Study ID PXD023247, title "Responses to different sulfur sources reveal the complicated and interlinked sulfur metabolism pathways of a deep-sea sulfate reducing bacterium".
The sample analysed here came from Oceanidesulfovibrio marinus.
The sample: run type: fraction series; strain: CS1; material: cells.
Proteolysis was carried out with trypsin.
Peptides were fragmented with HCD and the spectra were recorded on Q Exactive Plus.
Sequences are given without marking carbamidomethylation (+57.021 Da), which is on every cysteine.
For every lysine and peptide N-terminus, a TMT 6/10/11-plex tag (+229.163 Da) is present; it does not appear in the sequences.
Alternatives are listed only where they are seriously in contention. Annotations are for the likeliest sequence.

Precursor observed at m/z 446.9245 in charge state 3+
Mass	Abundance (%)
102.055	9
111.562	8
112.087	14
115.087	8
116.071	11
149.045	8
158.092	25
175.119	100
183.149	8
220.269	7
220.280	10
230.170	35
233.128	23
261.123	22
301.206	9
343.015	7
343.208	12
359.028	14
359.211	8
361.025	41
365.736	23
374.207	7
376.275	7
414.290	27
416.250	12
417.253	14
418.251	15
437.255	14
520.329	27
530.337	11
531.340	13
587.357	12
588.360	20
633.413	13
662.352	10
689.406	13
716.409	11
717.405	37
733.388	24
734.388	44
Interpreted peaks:
175.119,y1+
343.208,y3+
301.206,b1+
414.290,b2+
158.092,y1-NH3+
102.055,imm E
112.087,imm R-NH3
230.170,whole tag
Interpretation: AIPQDELPAR (highly likely)
PTMs: only the fixed ones; Elemental formula: C56[13C]4H100N15[15N]O18; Calculated monoisotopic mass: 1337.7506 Da; Matched intensity: 32%; Bond coverage: 4 of 9; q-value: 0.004; Order taken from the database: P3-L7, P8-A9